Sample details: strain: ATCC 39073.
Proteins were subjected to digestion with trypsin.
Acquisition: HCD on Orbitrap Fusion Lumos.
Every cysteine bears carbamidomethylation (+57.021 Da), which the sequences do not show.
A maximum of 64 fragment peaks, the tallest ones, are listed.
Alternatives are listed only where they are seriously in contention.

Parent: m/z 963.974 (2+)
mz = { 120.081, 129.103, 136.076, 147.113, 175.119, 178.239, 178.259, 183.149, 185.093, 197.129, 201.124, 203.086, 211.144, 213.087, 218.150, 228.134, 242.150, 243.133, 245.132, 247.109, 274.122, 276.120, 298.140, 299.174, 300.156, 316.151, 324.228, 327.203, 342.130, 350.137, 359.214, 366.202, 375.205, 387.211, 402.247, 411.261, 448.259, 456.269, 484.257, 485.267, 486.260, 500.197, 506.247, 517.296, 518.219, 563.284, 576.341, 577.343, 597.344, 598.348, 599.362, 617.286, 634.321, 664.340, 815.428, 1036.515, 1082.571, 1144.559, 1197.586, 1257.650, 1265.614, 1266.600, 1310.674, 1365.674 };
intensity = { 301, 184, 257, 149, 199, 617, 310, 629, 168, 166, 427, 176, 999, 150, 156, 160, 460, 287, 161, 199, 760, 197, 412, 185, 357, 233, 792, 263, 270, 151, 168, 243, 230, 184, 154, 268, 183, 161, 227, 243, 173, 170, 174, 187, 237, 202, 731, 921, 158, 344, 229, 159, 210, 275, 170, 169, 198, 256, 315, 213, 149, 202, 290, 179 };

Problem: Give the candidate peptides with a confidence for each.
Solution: DSISDVLDSFTLADMVAK - secure

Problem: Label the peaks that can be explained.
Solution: 120.081 F immonium, 129.103 y1-18, 147.113 y1, 201.124 y2-17, 218.150 y2, 298.140 b3-18, 300.156 internal LAD, 316.151 b3, 350.137 internal DSF, 448.259 y4, 500.197 b5-18, 518.219 b5, 563.284 y5, 617.286 b6, 634.321 y6, 1082.571 y10, 1197.586 y11, 1310.674 y12